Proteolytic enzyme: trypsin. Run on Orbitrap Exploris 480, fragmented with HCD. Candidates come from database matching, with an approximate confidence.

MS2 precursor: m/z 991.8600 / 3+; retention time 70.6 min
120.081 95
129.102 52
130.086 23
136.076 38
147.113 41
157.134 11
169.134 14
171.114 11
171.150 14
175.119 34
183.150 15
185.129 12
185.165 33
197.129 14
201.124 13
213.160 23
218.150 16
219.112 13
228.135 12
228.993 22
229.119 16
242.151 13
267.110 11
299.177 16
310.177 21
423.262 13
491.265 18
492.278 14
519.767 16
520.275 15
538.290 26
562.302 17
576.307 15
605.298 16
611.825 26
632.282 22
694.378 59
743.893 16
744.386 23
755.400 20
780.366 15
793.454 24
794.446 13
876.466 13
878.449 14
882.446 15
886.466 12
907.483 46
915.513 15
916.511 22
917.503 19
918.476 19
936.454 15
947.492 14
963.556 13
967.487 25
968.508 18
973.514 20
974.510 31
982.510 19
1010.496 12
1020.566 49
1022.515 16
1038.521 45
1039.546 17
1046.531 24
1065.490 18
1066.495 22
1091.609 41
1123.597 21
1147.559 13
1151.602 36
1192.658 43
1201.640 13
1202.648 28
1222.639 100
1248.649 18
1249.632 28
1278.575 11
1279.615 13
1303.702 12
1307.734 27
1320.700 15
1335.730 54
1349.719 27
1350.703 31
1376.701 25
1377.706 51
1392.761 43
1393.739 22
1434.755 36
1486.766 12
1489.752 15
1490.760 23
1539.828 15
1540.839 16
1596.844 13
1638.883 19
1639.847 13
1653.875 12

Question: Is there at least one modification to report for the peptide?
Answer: Modifications to report: none.

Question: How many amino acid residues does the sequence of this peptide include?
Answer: 28 amino acid residues.

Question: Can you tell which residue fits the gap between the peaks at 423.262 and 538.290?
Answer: The separation is 115.028, consistent with aspartate (D) at residue mass 115.027.

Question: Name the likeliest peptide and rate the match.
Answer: VIEQERPDAIAIGFGGQTALNVGVDLYK - 99%

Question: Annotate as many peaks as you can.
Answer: 120.081: Imm-F, 129.102: y1-H2O, 130.086: y1-NH3, 136.076: Imm-Y, 147.113: y1, 157.134: AI-CO internal, 171.114: IG internal, 185.129: AI internal, 185.165: a2, 201.124: DL-CO internal, 213.160: b2, 228.135: LN internal, 229.119: DL internal, 242.151: AIG internal, 310.177: y2, 423.262: y3, 519.767: b9++, 520.275: y4-H2O, 538.290: y4, 576.307: b10++, 611.825: b11++, 694.378: y6, 755.400: b6, 793.454: y7, 876.466: y17++, 882.446: b17-H2O++, 907.483: y8, 967.487: b8, 968.508: b19-H2O++, 1020.566: y9, 1038.521: b9, 1091.609: y10, 1151.602: b10, 1192.658: y11, 1222.639: b11, 1303.702: y12-NH3, 1307.734: a12, 1320.700: y12, 1335.730: b12, 1392.761: b13, 1434.755: y14, 1539.828: b14, 1540.839: b14 isotope, 1596.844: b15, 1653.875: b16